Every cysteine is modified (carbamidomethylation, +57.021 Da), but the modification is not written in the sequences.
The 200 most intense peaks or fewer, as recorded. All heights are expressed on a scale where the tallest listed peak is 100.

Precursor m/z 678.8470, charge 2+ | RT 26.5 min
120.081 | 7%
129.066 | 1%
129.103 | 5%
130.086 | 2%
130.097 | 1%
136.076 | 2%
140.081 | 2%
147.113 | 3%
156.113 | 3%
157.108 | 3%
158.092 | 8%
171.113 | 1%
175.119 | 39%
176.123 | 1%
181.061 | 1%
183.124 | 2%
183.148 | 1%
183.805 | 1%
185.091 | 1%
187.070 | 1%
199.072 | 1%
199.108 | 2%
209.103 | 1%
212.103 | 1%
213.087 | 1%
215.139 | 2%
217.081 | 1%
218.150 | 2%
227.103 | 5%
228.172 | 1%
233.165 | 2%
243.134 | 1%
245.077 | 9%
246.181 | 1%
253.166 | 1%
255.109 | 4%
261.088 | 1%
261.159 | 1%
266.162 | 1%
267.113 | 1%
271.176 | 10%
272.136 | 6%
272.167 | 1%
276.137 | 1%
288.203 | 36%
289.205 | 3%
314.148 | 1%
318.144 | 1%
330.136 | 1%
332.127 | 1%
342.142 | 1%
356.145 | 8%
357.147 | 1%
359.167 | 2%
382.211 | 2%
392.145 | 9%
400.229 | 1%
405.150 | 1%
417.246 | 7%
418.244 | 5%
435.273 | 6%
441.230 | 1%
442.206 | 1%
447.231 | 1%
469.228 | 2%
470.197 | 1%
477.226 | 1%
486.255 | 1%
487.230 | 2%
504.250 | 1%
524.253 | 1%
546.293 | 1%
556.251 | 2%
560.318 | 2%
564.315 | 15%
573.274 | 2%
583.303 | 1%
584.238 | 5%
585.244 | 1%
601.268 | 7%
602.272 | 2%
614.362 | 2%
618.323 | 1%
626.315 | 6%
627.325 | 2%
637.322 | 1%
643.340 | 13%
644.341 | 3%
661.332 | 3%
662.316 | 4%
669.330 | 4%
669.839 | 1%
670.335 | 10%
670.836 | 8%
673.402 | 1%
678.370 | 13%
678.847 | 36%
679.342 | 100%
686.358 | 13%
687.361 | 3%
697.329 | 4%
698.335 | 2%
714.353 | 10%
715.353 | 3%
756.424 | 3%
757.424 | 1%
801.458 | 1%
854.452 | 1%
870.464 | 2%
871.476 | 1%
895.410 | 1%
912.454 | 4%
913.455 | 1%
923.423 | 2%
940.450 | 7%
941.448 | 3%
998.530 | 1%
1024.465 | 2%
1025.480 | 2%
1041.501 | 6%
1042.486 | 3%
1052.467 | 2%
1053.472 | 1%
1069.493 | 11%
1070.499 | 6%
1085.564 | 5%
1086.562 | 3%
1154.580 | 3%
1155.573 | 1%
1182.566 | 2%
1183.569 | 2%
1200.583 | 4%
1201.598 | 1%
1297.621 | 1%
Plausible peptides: {"RDSQNIPEELR": 0.99}
Formula: C55H93N19O21
Theoretical neutral mass: 1355.6793 Da
Bonds covered: 10 of 10
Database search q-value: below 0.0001
Protein's organism: Proteus mirabilis
Measured neutral mass: 1355.679 Da
Residues the ladder does not order: none
Assigned peaks:
m/z 175.119: y1
m/z 288.203: y2
m/z 417.246: y3
m/z 546.293: y4
m/z 643.340: y5
m/z 756.424: y6
m/z 870.464: y7
m/z 998.530: y8
m/z 1085.564: y9
m/z 1200.583: y10
m/z 272.136: b2
m/z 359.167: b3
m/z 487.230: b4
m/z 601.268: b5
m/z 714.353: b6
m/z 940.450: b8
m/z 1069.493: b9
m/z 1182.566: b10
m/z 157.108: y1-H2O
m/z 158.092: y1-NH3
m/z 271.176: y2-NH3
m/z 626.315: y5-NH3
m/z 1183.569: y10-NH3
m/z 255.109: b2-NH3
m/z 342.142: b3-NH3
m/z 470.197: b4-NH3
m/z 584.238: b5-NH3
m/z 697.329: b6-NH3
m/z 923.423: b8-NH3
m/z 1052.467: b9-NH3
m/z 573.274: a5
m/z 686.358: a6
m/z 912.454: a8
m/z 1041.501: a9
m/z 1154.580: a10
m/z 670.335: p-NH3++
m/z 678.847: p++
m/z 199.108: internal PE-CO
m/z 215.139: internal EL-CO
m/z 227.103: internal PE
m/z 243.134: internal EL
m/z 356.145: internal PEE
m/z 469.228: internal IPEE
m/z 176.123: y1 M+1
m/z 289.205: y2 M+1
m/z 357.147: internal PEE M+1
m/z 585.244: b5-NH3 M+1
m/z 602.272: b5 M+1
m/z 644.341: y5 M+1
m/z 670.836: p-NH3++ M+1
m/z 687.361: a6 M+1
m/z 698.335: b6-NH3 M+1
m/z 715.353: b6 M+1
m/z 757.424: y6 M+1
m/z 871.476: y7 M+1
m/z 913.455: a8 M+1
m/z 941.448: b8 M+1
m/z 1053.472: b9-NH3 M+1
m/z 1070.499: b9 M+1
m/z 1086.562: y9 M+1

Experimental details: Species listed for the study: Candida albicans and Proteus mirabilis HI4320. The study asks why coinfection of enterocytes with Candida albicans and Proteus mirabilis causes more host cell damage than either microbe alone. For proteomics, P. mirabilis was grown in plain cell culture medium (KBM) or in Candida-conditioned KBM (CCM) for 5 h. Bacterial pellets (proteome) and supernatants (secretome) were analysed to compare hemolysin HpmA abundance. The sample: strain: HI4320; medium: KBM cell culture medium; treatment: none (unconditioned medium); time: 5 h. Protease used: trypsin. Instrument: Q Exactive HF.